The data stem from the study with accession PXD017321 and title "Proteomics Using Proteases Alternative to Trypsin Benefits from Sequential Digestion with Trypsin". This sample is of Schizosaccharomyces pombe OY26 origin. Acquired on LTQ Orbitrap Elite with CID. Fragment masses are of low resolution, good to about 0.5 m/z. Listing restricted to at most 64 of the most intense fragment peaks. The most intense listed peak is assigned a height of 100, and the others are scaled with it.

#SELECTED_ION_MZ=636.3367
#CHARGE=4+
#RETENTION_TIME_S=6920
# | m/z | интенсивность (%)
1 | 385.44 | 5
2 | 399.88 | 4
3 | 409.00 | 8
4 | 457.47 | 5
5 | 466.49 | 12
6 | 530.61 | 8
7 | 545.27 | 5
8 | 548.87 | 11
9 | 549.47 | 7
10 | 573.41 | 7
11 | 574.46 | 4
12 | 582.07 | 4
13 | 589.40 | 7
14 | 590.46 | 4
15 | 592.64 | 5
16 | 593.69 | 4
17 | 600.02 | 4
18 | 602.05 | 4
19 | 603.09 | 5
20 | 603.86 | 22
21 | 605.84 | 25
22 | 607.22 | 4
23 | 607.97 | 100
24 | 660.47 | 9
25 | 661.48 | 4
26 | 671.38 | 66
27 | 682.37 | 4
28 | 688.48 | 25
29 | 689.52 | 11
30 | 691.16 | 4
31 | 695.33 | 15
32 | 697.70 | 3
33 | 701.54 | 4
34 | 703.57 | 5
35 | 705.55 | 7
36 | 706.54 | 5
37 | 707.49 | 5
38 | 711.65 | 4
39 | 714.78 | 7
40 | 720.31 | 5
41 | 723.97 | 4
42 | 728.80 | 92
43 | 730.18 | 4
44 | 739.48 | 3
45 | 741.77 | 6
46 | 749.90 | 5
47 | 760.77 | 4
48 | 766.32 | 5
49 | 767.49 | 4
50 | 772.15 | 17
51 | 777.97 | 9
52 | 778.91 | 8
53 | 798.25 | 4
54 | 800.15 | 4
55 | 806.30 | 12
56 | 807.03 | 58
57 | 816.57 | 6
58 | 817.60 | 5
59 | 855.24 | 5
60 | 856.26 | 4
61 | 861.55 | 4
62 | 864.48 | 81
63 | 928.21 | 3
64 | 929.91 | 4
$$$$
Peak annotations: 548.87 [y(9) 2+]; 728.80 [y(12) 2+]; 777.97 [y(13) 2+]; 806.30 [y(14) 2+]; 772.15 [y(20) 3+]; 385.44 [b(3)]; 589.40 [b(5)]; 688.48 [b(6)]; 816.57 [b(7)]; 466.49 [b(8) 2+]; 660.47 [a(6)]; 689.52 [b(6) isotope]
Potential peptides: {"DLRFGVKN[Deamidated]GVDMIFASFIRRAE": "very weak, 35%", "none of these": "moderate, 65%"}